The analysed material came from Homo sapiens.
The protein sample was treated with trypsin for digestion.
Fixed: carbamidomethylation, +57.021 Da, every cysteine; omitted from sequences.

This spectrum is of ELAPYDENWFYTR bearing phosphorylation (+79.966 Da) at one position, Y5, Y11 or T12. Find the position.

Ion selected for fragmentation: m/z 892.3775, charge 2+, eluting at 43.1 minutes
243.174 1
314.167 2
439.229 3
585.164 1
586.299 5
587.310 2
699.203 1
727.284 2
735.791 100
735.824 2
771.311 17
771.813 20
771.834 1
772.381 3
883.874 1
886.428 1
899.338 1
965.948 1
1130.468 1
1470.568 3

Y5 is the modified position, so the peptide reads ELAPY(+79.97)DENWFYTR. Checked against y3 at 439.229, y4 at 586.299 and y5 at 772.381: Y5 fits, no fit for Y11. Take y3 at 439.229, y4 at 586.299 and y5 at 772.381: this evidence fits Y5 and not T12.

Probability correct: 99%
Identified fragments:
  314.17 b3
  439.23 y3
  585.16 internal PY(+79.97)DE
  586.30 y4
  699.20 internal PY(+79.97)DEN
  727.28 y10-NH3^2+
  735.79 y10^2+
  771.31 y11^2+
  771.81 y11^2+ isotope
  772.38 y5
  883.87 p-NH3^2+
  886.43 y6
  1130.47 y8
  1470.57 y10